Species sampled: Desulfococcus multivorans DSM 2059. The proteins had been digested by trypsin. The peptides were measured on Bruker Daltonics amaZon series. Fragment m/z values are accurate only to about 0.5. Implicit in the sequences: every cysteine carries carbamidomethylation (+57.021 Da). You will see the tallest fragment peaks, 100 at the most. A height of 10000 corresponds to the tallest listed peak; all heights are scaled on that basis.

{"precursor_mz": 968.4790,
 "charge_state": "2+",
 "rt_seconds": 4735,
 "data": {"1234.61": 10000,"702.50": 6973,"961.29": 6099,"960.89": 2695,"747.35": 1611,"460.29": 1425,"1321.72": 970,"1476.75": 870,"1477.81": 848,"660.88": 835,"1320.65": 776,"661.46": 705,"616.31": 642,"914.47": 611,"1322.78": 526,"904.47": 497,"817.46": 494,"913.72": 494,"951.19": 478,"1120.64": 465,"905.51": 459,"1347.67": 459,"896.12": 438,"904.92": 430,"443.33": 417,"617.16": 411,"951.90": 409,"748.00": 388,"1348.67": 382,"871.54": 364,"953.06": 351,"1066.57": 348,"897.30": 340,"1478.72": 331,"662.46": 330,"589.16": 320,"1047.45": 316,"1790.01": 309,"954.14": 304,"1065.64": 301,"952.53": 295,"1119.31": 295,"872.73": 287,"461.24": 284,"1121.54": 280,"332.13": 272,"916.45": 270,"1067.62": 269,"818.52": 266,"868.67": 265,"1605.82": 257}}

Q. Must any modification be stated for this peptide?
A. Negative.

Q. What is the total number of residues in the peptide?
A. Residues: 17.

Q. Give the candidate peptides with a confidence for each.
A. SLNEGDRVTFDIEQGQK
How sure: very strong
Close rivals: -

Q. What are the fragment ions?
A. b11 (1234.61), y6 (702.50), y13++ (747.35), y4 (460.29), b13 (1476.75), b13 iso1 (1477.81), y11++ (660.88), y11 (1320.65), b6 (616.31), y7 (817.46), b12 (1347.67), y4-NH3 (443.33), b12 iso1 (1348.67), b8 (871.54), b16 (1790.01), y9 (1065.64), y4 iso1 (461.24), y3 (332.13), y7 iso1 (818.52), y15++ (868.67)

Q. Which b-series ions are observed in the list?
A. b6, b8, b11, b12, b13 and b16.

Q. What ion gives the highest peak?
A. m/z 1234.61, ion b11, the first 11 residues (SLNEGDRVTFD), charge 1+.

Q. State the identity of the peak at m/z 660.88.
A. Ion y11++ is the peak at m/z 660.88: the last 11 residues (RVTFDIEQGQK), charge 2+.